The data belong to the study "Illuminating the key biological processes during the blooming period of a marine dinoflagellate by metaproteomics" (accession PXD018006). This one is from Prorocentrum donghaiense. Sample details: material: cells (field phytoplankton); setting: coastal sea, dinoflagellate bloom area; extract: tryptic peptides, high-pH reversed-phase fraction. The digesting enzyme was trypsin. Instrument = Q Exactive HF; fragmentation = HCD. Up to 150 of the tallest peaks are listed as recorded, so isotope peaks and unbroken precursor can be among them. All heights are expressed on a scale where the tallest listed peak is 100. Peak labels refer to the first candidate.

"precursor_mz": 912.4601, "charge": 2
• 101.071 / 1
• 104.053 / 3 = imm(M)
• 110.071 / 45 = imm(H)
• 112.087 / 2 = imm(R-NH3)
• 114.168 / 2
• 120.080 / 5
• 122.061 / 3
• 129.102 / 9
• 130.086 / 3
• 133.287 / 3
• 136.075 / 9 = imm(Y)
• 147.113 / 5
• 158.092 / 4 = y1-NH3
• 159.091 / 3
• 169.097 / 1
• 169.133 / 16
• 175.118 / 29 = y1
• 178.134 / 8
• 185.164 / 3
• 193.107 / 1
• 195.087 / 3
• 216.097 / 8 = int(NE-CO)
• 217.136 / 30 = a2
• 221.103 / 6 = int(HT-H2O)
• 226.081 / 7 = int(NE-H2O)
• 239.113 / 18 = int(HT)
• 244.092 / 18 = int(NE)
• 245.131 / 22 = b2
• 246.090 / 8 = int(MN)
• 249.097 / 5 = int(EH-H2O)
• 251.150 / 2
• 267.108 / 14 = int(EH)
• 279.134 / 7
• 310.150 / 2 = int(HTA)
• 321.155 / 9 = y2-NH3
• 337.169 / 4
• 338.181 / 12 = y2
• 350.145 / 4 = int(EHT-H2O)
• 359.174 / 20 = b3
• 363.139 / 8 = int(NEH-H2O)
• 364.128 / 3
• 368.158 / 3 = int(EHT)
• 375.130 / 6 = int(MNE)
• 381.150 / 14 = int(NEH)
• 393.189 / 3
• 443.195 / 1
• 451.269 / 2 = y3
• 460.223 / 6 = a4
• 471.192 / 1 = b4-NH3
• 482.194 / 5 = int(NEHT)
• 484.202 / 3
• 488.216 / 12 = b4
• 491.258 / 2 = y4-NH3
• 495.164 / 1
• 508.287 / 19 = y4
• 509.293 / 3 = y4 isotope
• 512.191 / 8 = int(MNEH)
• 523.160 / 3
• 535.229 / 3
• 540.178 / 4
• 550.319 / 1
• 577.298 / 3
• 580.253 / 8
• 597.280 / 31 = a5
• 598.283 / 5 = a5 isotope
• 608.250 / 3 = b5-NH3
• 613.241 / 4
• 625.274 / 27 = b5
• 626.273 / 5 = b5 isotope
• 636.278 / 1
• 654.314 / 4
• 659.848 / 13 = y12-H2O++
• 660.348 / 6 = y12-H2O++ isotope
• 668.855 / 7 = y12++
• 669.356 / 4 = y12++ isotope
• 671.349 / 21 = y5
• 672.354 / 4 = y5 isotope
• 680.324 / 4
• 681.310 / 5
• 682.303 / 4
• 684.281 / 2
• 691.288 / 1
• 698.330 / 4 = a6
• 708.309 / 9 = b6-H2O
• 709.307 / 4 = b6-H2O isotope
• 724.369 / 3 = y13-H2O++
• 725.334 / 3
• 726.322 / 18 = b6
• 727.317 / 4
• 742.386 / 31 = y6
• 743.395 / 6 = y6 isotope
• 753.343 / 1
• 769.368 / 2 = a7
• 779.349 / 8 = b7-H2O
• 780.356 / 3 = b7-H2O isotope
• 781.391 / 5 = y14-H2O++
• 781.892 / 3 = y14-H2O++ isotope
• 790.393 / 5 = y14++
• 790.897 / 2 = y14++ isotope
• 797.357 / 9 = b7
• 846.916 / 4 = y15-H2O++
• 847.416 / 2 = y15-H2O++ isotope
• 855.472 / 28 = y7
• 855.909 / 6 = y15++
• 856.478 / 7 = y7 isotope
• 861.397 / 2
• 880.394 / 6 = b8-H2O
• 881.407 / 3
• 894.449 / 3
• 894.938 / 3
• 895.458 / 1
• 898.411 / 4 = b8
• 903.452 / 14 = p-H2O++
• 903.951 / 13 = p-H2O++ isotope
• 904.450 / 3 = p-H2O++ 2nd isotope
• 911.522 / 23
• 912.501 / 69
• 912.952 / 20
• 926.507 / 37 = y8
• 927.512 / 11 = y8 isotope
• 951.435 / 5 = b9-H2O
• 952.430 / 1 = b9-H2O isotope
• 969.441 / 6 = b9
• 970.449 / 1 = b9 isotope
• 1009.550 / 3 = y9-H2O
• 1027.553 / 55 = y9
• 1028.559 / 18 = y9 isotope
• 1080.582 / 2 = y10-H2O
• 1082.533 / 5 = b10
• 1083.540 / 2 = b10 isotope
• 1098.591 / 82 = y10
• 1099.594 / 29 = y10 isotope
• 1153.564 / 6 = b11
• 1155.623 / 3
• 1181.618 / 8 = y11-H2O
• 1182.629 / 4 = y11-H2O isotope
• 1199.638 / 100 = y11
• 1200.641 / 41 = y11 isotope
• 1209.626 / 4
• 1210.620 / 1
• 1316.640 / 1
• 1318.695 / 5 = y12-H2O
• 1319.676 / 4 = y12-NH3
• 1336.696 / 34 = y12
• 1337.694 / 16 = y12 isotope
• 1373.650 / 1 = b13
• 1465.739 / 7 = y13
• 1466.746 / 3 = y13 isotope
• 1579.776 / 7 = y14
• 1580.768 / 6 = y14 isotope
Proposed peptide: IMNEHTATALAYGIYR
Match confidence: confident, 99%
Lower-ranked matches: none close
Modified residues: none
Theoretical neutral mass: 1822.9036 Da
Mass error: +1.1 ppm
Share of listed intensity explained: 81%
Bonds covered: 15 of 15
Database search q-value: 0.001
Protein: Heat shock protein 70 (PCOR1329_LOCUS77662, A0ABN9XKM0)
Protein positions: 174-189
Order not shown by the fragments: none